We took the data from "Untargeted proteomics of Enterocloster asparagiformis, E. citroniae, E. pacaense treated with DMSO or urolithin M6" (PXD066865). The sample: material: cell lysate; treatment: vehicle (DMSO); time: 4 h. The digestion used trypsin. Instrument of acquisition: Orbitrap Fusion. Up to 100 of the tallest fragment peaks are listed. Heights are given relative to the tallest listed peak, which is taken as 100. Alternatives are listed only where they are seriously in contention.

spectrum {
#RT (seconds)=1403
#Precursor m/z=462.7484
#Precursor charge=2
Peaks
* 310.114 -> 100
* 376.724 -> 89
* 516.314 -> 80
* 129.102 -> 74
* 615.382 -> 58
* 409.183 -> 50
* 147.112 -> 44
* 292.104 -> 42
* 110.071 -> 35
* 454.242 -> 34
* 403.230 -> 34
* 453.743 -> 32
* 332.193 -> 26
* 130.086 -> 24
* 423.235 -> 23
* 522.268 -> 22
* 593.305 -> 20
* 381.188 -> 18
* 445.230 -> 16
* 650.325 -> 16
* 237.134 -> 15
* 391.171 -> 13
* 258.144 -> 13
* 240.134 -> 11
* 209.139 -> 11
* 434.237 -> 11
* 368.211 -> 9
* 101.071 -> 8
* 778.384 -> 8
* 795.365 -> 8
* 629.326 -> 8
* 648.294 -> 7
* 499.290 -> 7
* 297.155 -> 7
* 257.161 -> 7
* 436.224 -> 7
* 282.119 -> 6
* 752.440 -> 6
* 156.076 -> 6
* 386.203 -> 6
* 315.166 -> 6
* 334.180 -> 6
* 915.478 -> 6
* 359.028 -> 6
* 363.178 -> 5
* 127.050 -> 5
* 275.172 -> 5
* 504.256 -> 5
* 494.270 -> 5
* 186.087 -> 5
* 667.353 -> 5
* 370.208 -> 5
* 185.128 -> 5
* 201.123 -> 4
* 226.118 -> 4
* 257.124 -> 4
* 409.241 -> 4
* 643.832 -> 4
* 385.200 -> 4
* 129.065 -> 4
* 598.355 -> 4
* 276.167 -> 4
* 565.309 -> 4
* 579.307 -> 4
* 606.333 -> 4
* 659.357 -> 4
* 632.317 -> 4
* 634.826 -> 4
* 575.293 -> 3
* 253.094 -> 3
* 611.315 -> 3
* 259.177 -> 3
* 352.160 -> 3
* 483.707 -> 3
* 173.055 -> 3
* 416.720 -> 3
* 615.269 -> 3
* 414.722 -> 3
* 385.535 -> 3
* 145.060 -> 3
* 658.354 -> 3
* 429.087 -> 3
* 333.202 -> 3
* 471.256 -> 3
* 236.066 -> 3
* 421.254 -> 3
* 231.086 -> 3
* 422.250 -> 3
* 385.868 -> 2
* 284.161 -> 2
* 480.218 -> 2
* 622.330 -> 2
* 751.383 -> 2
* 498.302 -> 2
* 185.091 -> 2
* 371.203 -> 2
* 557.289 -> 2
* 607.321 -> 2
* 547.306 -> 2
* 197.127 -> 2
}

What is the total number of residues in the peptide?
Peptide length = 9 residues.

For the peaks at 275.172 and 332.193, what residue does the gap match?
The peaks are 57.021 apart, matching glycine (G) with residue mass 57.021.

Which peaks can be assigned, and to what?
147.112: y1 +K
275.172: y2 +Q
332.193: y3 +G
403.230: y4 +A
516.314: y5 +L
615.382: y6 +V
752.440: y7 +H
376.724: y7(2+)
434.237: y8(2+) +D
173.055: b2 +GD
310.114: b3 +H
409.183: b4 +V
522.268: b5 +L
593.305: b6 +A
297.155: b6(2+)
650.325: b7 +G
778.384: b8 +Q
129.102: y1-H2O
130.086: y1-NH3
257.161: y2-H2O
258.144: y2-NH3
315.166: y3-NH3
386.203: y4-NH3
499.290: y5-NH3
598.355: y6-NH3
368.211: y7-NH3(2+)
292.104: b3-H2O
391.171: b4-H2O
504.256: b5-H2O
575.293: b6-H2O
632.317: b7-H2O
145.060: a2
282.119: a3
381.188: a4
494.270: a5
565.309: a6
622.330: a7
453.743: parent-H2O(2+)
129.065: AG internal
185.128: LA internal
186.087: GQ internal
209.139: HV-CO internal
237.134: HV internal
253.094: DH internal
257.124: AGQ internal
352.160: DHV internal
370.208: LAGQ internal
421.254: HVLA internal
101.071: imm. Q
110.071: imm. H
454.242: parent-H2O(2+) iso1

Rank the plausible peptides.
GDHVLAGQK, 99%

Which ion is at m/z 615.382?
For m/z 615.382, the assignment is y6: the last 6 residues (VLAGQK), charge 1+.

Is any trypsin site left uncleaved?
No.